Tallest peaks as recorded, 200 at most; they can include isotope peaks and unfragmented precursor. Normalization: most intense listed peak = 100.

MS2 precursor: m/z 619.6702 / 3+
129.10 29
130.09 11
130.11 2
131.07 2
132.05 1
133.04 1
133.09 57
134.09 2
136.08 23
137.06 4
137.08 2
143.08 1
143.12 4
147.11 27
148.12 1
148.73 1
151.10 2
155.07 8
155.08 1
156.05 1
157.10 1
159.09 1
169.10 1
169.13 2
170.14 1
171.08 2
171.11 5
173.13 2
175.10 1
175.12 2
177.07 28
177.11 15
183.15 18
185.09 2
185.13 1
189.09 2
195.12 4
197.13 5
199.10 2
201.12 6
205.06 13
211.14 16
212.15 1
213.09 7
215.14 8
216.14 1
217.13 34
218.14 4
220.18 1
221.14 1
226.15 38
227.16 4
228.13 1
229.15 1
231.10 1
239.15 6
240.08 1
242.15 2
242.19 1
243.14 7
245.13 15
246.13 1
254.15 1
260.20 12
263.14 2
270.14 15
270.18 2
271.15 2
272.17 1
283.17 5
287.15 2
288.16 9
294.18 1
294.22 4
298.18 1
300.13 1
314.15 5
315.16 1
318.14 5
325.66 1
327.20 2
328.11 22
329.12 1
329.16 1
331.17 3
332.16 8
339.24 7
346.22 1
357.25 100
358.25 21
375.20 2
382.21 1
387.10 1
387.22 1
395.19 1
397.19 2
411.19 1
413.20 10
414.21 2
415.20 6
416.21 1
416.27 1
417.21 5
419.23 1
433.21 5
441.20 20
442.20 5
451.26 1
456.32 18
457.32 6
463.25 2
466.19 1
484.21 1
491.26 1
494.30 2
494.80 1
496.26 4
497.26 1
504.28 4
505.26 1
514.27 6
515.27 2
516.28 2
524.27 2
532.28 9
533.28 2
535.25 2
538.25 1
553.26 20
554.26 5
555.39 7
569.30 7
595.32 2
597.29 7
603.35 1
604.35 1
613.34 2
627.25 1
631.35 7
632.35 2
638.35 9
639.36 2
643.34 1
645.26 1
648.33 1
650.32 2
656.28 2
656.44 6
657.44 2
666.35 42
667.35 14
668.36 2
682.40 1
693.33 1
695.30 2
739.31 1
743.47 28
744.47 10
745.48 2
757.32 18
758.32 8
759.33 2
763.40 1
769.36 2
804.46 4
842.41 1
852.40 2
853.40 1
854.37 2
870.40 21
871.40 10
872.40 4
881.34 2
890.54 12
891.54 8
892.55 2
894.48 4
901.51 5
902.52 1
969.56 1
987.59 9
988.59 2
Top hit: TCPKPDDLPFSTVVPLK
Posterior probability: 0.99
Modifications: none
Molecular formula: C85H137N19O25S
Calculated mass: 1855.9754 Da
Error: +7.2 ppm
Backbone bonds with an ion: 11 of 16
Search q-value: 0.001
From protein: Beta-2-glycoprotein 1 (APOH, P02749)
Residues: 22-38
Taxon: Homo sapiens
Precursor neutral mass: 1855.989 Da
Residues whose order the peaks leave open: T1-C2, P3-D7
Peaks accounted for: y3 (357.25) | internal-PKPDDL (666.35) | y1-H2O (129.10) | y7 (743.47) | a2 (177.07) | y1 (147.11) | internal-PDD (328.11) | b8 (870.40) | y3+i (358.25) | internal-PDDL (441.20) | internal-PKPDD (553.26) | y4 (456.32) | b7 (757.32) | internal-STV-H2O (270.14) | internal-PKPDDL+i (667.35) | b2 (205.06) | y8 (890.54) | y2 (260.20) | y1-NH3 (130.09) | y7+i (744.47) | b8+i (871.40) | internal-STV (288.16) | y9 (987.59) | internal-PFSTV (532.28) | b7+i (758.32) | internal-PFS (332.16) | y8+i (891.54) | internal-PFSTVV (631.35) | y5 (555.39) | y3-H2O (339.24) | y6 (656.44) | y4+i (457.32) | internal-PFST (433.21) | internal-PKPDD+i (554.26) | internal-PDDL+i (442.20) | internal-PFS-H2O (314.15) | b8+2i (872.40) | y9+i (988.59) | y1-H2O+i (130.11) | internal-PFSTVV+i (632.35) | y6+i (657.44) | internal-PFSTV+i (533.28) | y9²⁺ (494.30) | b8-H2O (852.40) | b7+2i (759.33) | y7+2i (745.48) | internal-STV-H2O+i (271.15) | internal-PKPDDL+2i (668.36) | a8 (842.41) | y2-H2O (242.19) | internal-STVV (387.22) | b7-H2O (739.31) | y1+i (148.12) | y9²⁺+i (494.80) | internal-PDDLP (538.25) | b8-H2O+i (853.40) | internal-PDD+i (329.12) | internal-CPK (329.16)

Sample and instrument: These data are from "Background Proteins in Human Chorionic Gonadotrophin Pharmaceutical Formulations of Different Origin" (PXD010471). Organism: Homo sapiens. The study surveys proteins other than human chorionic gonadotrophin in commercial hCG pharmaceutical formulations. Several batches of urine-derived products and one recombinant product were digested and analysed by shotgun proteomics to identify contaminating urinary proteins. The digest was prepared with trypsin. Spectra were acquired by HCD fragmentation; the instrument was Q Exactive.